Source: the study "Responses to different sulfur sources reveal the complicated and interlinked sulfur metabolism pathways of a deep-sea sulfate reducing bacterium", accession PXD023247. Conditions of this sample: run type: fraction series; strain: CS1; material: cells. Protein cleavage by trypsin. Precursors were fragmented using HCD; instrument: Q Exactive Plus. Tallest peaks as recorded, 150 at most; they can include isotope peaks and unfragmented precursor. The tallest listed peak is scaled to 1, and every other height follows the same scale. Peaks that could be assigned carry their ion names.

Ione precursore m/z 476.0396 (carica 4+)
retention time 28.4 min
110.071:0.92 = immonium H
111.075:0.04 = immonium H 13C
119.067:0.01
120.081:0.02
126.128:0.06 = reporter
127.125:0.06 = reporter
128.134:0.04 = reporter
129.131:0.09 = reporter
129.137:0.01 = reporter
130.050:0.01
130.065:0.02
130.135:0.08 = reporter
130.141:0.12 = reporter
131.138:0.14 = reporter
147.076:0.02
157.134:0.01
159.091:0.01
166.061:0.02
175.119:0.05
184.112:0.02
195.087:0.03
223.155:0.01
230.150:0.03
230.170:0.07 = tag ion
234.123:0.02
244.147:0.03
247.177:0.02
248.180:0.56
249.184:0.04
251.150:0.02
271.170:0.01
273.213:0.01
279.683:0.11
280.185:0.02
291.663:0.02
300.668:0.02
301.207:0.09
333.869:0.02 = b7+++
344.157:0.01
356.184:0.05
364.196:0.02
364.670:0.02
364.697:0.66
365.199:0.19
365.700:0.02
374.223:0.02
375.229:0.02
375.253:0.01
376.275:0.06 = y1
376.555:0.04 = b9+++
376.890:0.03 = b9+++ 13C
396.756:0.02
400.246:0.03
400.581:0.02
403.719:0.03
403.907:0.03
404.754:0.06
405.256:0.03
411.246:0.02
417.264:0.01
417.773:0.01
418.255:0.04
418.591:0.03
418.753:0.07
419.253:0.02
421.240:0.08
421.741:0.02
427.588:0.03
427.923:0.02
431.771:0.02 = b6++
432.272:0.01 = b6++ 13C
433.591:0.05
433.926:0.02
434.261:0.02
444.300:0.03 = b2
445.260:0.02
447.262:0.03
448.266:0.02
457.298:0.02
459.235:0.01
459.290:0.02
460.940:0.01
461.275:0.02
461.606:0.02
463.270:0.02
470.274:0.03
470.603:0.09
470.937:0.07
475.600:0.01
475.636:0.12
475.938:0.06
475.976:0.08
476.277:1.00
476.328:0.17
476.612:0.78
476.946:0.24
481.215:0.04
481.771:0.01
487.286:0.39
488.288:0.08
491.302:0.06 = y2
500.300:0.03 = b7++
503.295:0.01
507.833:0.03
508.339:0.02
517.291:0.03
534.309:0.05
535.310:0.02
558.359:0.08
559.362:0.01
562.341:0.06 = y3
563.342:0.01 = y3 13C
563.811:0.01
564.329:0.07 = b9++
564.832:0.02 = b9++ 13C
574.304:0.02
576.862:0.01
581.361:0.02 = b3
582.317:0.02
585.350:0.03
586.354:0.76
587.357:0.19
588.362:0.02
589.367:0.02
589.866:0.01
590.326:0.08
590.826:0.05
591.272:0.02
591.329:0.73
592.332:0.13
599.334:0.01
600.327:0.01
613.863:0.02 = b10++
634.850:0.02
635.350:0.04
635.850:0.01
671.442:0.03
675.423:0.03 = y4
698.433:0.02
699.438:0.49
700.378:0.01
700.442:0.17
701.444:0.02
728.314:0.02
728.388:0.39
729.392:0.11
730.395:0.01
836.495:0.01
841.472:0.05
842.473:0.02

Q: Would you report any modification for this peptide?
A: Yes. Modification(s): a TMT 6/10/11-plex tag on the N-terminus and a TMT 6/10/11-plex tag on K14.

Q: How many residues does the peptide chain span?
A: Length: 14 residues.

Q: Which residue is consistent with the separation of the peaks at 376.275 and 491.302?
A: Gap 115.027: aspartate (D), residue mass 115.027.

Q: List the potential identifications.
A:
#1 (tmt)-TLHPAIHAGVLADK(tmt) (99%)

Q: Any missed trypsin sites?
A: Zero missed sites.

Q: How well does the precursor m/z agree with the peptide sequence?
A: Since the calculated m/z is 476.0398, the error works out to -0.4 ppm.